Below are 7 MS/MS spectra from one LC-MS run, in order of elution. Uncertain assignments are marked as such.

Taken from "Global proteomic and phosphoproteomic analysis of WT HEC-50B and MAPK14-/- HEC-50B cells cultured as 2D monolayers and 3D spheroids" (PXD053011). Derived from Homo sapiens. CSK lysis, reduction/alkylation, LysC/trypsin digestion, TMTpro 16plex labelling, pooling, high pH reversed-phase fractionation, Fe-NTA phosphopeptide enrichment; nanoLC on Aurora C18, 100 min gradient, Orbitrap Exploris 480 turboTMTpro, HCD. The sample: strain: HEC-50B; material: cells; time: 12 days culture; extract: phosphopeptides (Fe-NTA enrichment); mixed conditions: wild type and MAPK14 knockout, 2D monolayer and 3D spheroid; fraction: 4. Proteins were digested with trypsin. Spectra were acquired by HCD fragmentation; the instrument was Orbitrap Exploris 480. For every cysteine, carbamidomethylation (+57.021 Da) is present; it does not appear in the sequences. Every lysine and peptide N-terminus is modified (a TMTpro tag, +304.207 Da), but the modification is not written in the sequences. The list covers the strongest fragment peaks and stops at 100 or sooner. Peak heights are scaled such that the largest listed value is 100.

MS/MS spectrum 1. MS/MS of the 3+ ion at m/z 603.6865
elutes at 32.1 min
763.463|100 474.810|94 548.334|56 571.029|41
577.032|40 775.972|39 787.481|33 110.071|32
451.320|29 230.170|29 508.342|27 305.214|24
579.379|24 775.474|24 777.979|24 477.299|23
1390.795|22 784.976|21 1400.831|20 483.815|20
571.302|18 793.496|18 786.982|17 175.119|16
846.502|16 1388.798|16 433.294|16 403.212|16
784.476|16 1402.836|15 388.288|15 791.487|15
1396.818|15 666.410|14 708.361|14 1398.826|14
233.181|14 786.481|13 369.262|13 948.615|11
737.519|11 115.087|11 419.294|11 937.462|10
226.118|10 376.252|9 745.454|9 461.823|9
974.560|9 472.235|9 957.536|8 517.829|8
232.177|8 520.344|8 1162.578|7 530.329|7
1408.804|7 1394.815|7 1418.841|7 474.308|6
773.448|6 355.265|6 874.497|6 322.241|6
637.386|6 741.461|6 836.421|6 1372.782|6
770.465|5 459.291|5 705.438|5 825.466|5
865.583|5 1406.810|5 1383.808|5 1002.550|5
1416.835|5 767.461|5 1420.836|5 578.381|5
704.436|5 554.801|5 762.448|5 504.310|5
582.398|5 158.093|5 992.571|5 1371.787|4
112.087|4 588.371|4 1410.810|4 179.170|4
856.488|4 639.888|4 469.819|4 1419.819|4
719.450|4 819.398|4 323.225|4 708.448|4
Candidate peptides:
1. KQT[Phospho]PSAGK | 0.99
PTMs: phosphorylation on T3
Monoisotopic mass: 1808.0379 Da
Organism: Homo sapiens
Neutral mass: 1808.038 Da
Residues whose order the peaks leave open: none
Labelled peaks: 451.320 = y1 +K | 508.342 = y2 +G | 579.379 = y3 +A | 666.410 = y4 +S | 763.463 = y5 +P | 737.519 = b1 +K | 369.262 = b1^2 | 865.583 = b2 +Q | 433.294 = b2^2 | 745.454 = y5-H2O | 846.502 = y6-H3PO4 | 974.560 = y7-H3PO4 | 948.615 = b3-H3PO4 | 474.810 = b3-H3PO4^2 | 571.029 = p-H3PO4^3 | 305.214 = intact tag

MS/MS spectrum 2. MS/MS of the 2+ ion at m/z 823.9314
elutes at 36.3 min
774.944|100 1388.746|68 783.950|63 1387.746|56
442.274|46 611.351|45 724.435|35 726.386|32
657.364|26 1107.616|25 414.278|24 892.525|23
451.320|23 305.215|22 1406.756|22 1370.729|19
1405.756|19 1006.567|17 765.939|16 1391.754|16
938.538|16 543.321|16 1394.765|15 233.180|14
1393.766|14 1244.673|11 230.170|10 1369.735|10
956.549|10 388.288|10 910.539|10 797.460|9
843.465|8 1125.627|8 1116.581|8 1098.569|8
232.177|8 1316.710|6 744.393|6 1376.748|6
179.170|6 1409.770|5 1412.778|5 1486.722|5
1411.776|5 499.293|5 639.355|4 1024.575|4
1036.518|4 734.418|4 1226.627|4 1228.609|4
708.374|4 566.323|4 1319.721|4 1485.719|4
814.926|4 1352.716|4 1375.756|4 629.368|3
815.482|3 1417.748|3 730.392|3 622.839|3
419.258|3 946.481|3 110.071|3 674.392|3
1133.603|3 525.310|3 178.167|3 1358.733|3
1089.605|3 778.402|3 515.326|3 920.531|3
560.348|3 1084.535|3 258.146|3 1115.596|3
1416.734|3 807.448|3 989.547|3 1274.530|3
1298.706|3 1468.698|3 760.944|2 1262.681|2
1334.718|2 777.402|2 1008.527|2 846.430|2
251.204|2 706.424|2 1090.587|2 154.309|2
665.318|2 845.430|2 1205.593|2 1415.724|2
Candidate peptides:
1. HTNS[Phospho]VICK | 0.99
PTMs: phosphorylation on S4
Monoisotopic mass: 1645.8508 Da
Organism: Homo sapiens
Neutral mass: 1645.848 Da
Residues whose order the peaks leave open: S4-V5
Labelled peaks: 451.320 = y1 +K | 611.351 = y2 +C | 724.435 = y3 +I | 1205.593 = y7 | 442.274 = b1 +H | 543.321 = b2 +T | 657.364 = b3 +N | 1036.518 = b6 +S[Phospho]VI | 706.424 = y3-H2O | 892.525 = y5-H3PO4 | 1006.567 = y6-H3PO4 | 1107.616 = y7-H3PO4 | 525.310 = b2-H2O | 639.355 = b3-H2O | 726.386 = b4-H3PO4 | 938.538 = b6-H3PO4 | 1098.569 = b7-H3PO4 | 414.278 = a1 | 515.326 = a2 | 629.368 = a3 | 1008.527 = a6 | 774.944 = p-H3PO4^2 | 814.926 = p-H2O^2 | 110.071 = Imm-H | 305.215 = intact tag

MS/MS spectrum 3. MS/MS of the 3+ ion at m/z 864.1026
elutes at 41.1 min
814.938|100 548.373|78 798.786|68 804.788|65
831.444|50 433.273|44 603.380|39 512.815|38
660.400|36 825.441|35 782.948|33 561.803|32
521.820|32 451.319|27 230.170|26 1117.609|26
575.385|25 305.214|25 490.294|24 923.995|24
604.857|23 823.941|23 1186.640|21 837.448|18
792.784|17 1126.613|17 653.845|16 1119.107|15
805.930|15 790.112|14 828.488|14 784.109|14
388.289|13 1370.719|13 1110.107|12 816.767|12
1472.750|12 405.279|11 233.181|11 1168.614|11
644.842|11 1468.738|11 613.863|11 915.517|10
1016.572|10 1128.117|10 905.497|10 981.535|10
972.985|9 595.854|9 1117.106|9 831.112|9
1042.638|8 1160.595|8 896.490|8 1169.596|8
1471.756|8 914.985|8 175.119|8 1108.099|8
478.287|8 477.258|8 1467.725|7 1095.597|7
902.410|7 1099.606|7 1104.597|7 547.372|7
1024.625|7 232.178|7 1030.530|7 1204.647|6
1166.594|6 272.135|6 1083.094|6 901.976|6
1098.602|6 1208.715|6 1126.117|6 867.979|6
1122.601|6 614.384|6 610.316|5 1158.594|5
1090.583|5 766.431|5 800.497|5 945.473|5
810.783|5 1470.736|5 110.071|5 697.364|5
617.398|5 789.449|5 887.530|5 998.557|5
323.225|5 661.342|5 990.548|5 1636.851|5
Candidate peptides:
1. QGLGPASTTS[Phospho]PSPGPRS[Phospho]PK | 0.85
2. QGLGPASTTSPS[Phospho]PGPRS[Phospho]PK | 0.10
PTMs: phosphorylation on S10 and phosphorylation on S17
Monoisotopic mass: 2589.2850 Da
Organism: Homo sapiens
Neutral mass: 2589.286 Da
Residues whose order the peaks leave open: P5-A6, P11-S12, P13-S17
Labelled peaks (first sequence): 451.319 = y1 +K | 548.373 = y2 +P | 1122.601 = y7 | 561.803 = y7^2 | 653.845 = y9^2 +PS | 433.273 = b1 +Q | 490.294 = b2 +G | 603.380 = b3 +L | 660.400 = b4 +G | 828.488 = b6 +PA | 915.517 = b7 +S | 1016.572 = b8 +T | 1117.609 = b9 +T | 617.398 = y3-H3PO4 | 697.364 = y3-H2O | 1024.625 = y7-H3PO4 | 1104.597 = y7-H2O | 512.815 = y7-H3PO4^2 | 1208.715 = y9-H3PO4 | 604.857 = y9-H3PO4^2 | 644.842 = y9-H2O^2 | 945.473 = y16-H3PO4^2 | 1030.530 = y18-H3PO4^2 | 998.557 = b8-H2O | 1099.606 = b9-H2O | 1186.640 = b10-H3PO4 | 1370.719 = b12-H3PO4 | 972.985 = b17-H3PO4^2 | 405.279 = a1 | 575.385 = a3 | 800.497 = a6 | 887.530 = a7 | 831.444 = p-H3PO4^3 | 305.214 = intact tag

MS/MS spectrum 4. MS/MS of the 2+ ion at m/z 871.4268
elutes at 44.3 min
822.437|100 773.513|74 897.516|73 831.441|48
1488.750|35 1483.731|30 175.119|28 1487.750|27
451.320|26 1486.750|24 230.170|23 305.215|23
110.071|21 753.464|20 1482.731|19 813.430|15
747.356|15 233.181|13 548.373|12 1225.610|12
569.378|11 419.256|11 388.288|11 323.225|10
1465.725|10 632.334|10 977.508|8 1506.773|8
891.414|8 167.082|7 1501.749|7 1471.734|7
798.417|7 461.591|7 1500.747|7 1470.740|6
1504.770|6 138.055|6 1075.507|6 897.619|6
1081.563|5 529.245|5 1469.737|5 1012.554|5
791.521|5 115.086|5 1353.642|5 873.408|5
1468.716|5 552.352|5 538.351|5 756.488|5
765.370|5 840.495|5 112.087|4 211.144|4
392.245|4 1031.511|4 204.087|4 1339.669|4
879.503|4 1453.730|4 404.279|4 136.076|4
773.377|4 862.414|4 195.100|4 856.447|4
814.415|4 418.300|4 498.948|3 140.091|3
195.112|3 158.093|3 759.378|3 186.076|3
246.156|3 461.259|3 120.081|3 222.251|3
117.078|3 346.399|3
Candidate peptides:
1. NSGS[Phospho]DGSPSPLLAR | 0.95
2. NS[Phospho]GSDGSPSPLLAR | 0.05
PTMs: phosphorylation on S4
Monoisotopic mass: 1740.8368 Da
Organism: Homo sapiens
Neutral mass: 1740.839 Da
Residues whose order the peaks leave open: S2-D5, P8-S9, P10-L12
Labelled peaks (first sequence): 175.119 = y1 +R | 246.156 = y2 +A | 569.378 = y5 +PLL | 753.464 = y7 +PS | 840.495 = y8 +S | 897.516 = y9 +G | 419.256 = b1 +N | 158.093 = y1-NH3 | 552.352 = y5-NH3 | 879.503 = y9-H2O | 1081.563 = y11-H3PO4 | 1225.610 = y13-H3PO4 | 632.334 = b4-H3PO4 | 747.356 = b5-H3PO4 | 891.414 = b7-H3PO4 | 1075.507 = b9-H3PO4 | 822.437 = p-H3PO4^2 | 862.414 = p-H2O^2 | 112.087 = Imm-R-NH3 | 305.215 = intact tag

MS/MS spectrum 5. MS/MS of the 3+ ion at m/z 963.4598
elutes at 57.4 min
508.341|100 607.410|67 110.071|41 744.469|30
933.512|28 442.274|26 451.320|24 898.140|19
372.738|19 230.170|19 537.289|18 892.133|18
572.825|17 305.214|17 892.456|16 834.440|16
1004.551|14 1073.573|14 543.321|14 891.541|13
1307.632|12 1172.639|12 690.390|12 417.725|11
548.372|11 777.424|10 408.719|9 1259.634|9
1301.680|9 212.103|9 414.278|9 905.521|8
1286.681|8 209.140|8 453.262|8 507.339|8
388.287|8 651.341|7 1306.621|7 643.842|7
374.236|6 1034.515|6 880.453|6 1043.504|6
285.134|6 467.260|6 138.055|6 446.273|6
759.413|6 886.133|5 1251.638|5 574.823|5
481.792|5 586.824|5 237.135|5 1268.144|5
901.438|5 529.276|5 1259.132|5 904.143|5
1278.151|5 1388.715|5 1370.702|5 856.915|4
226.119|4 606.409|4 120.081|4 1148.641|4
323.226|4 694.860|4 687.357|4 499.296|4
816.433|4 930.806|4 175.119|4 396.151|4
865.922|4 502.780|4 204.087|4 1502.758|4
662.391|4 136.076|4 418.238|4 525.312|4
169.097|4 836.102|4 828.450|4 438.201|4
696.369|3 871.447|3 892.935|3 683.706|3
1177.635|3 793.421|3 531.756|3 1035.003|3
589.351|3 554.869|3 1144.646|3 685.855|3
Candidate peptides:
1. HTFSGVAS[Phospho]VESSS[Phospho]GEAFHVGK | 0.65
2. HTFSGVAS[Phospho]VESS[Phospho]SGEAFHVGK | 0.35
Organism: Bos taurus
Neutral mass: 2887.358 Da
Labelled peaks (first sequence): 451.320 = y1 +K | 508.341 = y2 +G | 607.410 = y3 +V | 744.469 = y4 +H | 372.738 = y4^2 | 891.541 = y5 +F | 446.273 = y5^2 | 481.792 = y6^2 +A | 1148.641 = y8 +GE | 574.823 = y8^2 | 442.274 = b1 +H | 543.321 = b2 +T | 690.390 = b3 +F | 777.424 = b4 +S | 834.440 = b5 +G | 417.725 = b5^2 | 933.512 = b6 +V | 467.260 = b6^2 | 1004.551 = b7 +A | 502.780 = b7^2 | 696.369 = y11-H3PO4^2 | 525.312 = b2-H2O | 759.413 = b4-H2O | 816.433 = b5-H2O | 408.719 = b5-H2O^2 | 1073.573 = b8-H3PO4 | 537.289 = b8-H3PO4^2 | 1172.639 = b9-H3PO4 | 586.824 = b9-H3PO4^2 | 1301.680 = b10-H3PO4 | 651.341 = b10-H3PO4^2 | 1388.715 = b11-H3PO4 | 694.860 = b11-H3PO4^2 | 414.278 = a1 | 662.391 = a3 | 905.521 = a6 | 209.140 = int(HV-CO) | 237.135 = int(HV) | 285.134 = int(FH) | 110.071 = Imm-H | 120.081 = Imm-F | 305.214 = intact tag

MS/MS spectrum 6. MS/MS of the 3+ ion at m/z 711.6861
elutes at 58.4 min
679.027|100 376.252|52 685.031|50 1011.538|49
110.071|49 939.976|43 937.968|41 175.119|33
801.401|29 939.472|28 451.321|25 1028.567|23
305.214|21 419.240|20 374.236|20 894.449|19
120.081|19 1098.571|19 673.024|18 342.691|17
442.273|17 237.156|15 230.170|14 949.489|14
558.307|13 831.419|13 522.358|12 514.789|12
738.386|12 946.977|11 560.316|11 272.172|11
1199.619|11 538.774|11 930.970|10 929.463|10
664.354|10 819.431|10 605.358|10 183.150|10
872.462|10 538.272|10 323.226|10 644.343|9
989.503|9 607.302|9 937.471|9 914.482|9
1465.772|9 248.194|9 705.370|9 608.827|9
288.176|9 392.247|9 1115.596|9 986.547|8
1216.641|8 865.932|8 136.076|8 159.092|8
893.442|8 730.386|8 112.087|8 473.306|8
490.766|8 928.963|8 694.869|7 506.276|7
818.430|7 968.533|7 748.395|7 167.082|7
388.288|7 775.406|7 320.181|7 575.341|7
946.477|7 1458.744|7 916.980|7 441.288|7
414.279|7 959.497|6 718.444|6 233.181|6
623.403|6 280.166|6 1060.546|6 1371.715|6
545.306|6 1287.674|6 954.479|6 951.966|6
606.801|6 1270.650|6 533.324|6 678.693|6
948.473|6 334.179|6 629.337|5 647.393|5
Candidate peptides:
1. S[Phospho]WSTATSPLGGERPFR | 0.80
2. SWS[Phospho]TATSPLGGERPFR | 0.15
Organism: Homo sapiens
Neutral mass: 2132.036 Da
Labelled peaks (first sequence): 175.119 = y1 +R | 419.240 = y3 +PF | 575.341 = y4 +R | 288.176 = y4^2 | 818.430 = y7 +GGE | 1028.567 = y9 +PL | 514.789 = y9^2 | 1115.596 = y10 +S | 558.307 = y10^2 | 1216.641 = y11 +T | 608.827 = y11^2 | 1287.674 = y12 +A | 644.343 = y12^2 | 694.869 = y13^2 +T | 738.386 = y14^2 +S | 831.419 = y15^2 +W | 801.401 = y7-NH3 | 914.482 = y8-NH3 | 1011.538 = y9-NH3 | 506.276 = y9-NH3^2 | 1098.571 = y10-NH3 | 1199.619 = y11-NH3 | 1270.650 = y12-NH3 | 1371.715 = y13-NH3 | 1458.744 = y14-NH3 | 560.316 = b2-H3PO4 | 748.395 = b4-H3PO4 | 819.431 = b5-H3PO4 | 930.970 = b15-H3PO4^2 | 679.027 = p-H3PO4^3 | 112.087 = Imm-R-NH3 | 120.081 = Imm-F | 159.092 = Imm-W | 305.214 = intact tag

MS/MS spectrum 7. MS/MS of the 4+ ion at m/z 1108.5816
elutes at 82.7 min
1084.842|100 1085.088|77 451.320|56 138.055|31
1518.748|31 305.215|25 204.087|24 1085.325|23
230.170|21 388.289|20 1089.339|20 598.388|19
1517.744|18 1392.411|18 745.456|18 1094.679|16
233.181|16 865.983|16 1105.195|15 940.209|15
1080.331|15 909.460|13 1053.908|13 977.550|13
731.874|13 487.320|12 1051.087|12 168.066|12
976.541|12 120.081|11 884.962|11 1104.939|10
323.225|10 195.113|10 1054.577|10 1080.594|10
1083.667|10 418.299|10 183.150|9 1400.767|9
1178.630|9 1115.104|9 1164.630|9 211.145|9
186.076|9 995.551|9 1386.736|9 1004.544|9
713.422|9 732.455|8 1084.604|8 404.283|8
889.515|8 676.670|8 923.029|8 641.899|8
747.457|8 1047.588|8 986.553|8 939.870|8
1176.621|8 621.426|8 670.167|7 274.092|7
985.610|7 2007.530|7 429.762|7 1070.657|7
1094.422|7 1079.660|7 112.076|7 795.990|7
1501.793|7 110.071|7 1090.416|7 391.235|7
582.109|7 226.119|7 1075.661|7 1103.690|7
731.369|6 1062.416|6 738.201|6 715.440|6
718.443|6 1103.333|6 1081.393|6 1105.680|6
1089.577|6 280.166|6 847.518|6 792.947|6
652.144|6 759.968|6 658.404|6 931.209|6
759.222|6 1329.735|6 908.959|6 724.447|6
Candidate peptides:
1. LS[Phospho]GSARPQELVGTFIQQEVGKPEDEASGSFFK | 0.70
2. LSGS[Phospho]ARPQELVGTFIQQEVGKPEDEASGSFFK | 0.15
Organism: Homo sapiens
Neutral mass: 4430.297 Da
Labelled peaks (first sequence): 451.320 = y1 +K | 598.388 = y2 +F | 745.456 = y3 +F | 889.515 = y5 +GS | 976.541 = y6 +S | 1047.588 = y7 +A | 1176.621 = y8 +E | 1517.744 = y11 +PED | 418.299 = b1 +L | 1004.544 = b22^3 | 487.320 = b2-H3PO4 | 429.762 = b6-H3PO4^2 | 120.081 = Imm-F | 305.215 = intact tag | 977.550 = y6 isotope | 1518.748 = y11 isotope